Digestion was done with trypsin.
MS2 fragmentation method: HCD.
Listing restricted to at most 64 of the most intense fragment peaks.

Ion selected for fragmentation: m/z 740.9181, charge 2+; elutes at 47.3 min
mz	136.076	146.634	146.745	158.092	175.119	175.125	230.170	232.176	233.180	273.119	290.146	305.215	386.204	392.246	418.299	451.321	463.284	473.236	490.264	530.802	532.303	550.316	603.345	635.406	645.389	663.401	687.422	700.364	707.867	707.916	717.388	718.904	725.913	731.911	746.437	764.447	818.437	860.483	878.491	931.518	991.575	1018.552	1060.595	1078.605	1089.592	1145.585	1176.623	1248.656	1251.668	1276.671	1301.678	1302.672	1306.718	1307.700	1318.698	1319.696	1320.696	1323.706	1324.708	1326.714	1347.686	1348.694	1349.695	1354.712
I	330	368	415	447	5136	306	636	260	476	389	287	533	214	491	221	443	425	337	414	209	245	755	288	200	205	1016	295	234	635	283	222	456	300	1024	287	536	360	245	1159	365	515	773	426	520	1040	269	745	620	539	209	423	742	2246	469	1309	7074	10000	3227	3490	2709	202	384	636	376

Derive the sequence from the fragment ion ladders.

Since the precursor at m/z 740.9181 has charge 2+, its neutral mass is 1479.822 Da.

y series from the C-terminal end, starting value H2O + H+ (19.018):
y1 175.119: +156.101 = R
y2 290.146: +115.027 = D
y4 490.264: +200.118 = possibly L/I + S, or T + V (order not shown)
y5 603.345: +113.081 = L/I
y6 717.388: +114.043 = N
y7 818.437: +101.049 = T
y8 931.518: +113.081 = L/I
y9 1018.552: +87.034 = S
y10 1089.592: +71.040 = A
MH+ - last y ion: 391.24 = S with the terminal +304.21

The b-ion series, read from the N-terminus, with a start of 1.007 (one proton):
b1 392.246: +391.239 = S with the terminal +304.21
b2 463.284: +71.038 = A
b3 550.316: +87.032 = S
b4 663.401: +113.085 = L/I
b5 764.447: +101.046 = T
b6 878.491: +114.044 = N
b7 991.575: +113.084 = L/I
b8 1078.605: +87.030 = S
b10 1306.718: +228.113 = possibly D + L/I, or E + V, or M + P (order not shown)
Delta mass, final b ion to full peptide (MH+ minus water): 156.10 = R

The complement of y 290.146 lies 113.09 from b 1078.605: L/I

It matches [TMTpro]-SASITNLSLDR, which is 1479.822 Da by calculation. The mass differences alone cannot distinguish L from I.

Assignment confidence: secure, 99%
Annotation: 175.119 y1, 1306.718 b10, 878.491 b6, 1089.592 y10, 731.911 prec-H2O²⁺, 663.401 b4, 1018.552 y9, 550.316 b3, 764.447 b5, 305.215 tag ion, 1078.605 b8, 991.575 b7, 392.246 b1, 158.092 y1-NH3, 1060.595 b8-H2O, 463.284 b2, 490.264 y4, 273.119 y2-NH3, 931.518 y8, 818.437 y7, 473.236 y4-NH3, 603.345 y5, 290.146 y2, 746.437 b5-H2O, 532.303 b3-H2O, 860.483 b6-H2O, 700.364 y6-NH3, 717.388 y6, 386.204 y3-NH3, 645.389 b4-H2O, 635.406 a4